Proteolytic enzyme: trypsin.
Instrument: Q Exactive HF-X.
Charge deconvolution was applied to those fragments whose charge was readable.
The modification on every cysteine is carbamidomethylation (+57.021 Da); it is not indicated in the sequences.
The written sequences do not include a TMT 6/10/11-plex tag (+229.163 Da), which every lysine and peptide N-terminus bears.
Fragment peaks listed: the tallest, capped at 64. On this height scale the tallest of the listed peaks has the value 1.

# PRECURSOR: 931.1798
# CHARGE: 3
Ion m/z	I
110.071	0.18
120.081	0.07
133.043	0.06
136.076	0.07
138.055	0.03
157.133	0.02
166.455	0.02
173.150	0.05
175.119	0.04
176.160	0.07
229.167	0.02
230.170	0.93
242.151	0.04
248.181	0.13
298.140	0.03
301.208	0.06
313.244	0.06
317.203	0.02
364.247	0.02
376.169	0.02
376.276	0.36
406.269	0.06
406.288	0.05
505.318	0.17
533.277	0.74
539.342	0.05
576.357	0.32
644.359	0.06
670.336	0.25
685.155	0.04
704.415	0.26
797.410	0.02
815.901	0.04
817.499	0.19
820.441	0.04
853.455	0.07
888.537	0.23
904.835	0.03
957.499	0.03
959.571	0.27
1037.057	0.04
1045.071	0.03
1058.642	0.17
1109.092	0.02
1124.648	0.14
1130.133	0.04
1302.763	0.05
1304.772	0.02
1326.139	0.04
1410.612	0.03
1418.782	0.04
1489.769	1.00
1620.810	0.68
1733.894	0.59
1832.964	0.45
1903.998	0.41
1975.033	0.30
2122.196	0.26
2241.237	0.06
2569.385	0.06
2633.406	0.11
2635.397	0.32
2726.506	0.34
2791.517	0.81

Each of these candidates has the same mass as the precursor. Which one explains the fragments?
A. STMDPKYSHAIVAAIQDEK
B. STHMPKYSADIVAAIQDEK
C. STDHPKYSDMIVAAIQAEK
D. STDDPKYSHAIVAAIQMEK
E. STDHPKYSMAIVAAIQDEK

(C)
b and y ions matched: 3 for A, 3 for B, 22 for C, 7 for D and 9 for E.

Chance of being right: 99%
Annotation:
| m/z | ion |
|---|---|
| 376.276 | y1 |
| 505.318 | y2 |
| 576.357 | y3 |
| 704.415 | y4 |
| 817.499 | y5 |
| 888.537 | y6 |
| 959.571 | y7 |
| 1058.642 | y8 |
| 1302.763 | y10 |
| 2122.196 | y15 |
| 1130.133 | y16(2+) |
| 317.203 | b1 |
| 533.277 | b3 |
| 670.336 | b4 |
| 1124.648 | b6 |
| 644.359 | b7(2+) |
| 1489.769 | b9 |
| 1620.810 | b10 |
| 1733.894 | b11 |
| 1832.964 | b12 |
| 1903.998 | b13 |
| 1975.033 | b14 |
| 2241.237 | y16-H2O |
| 2791.517 | p |
| 242.151 | int IQ |
| 820.441 | int PKYSD |
| 110.071 | imm(H) |
| 136.076 | imm(Y) |
| 230.170 | cleaved tag |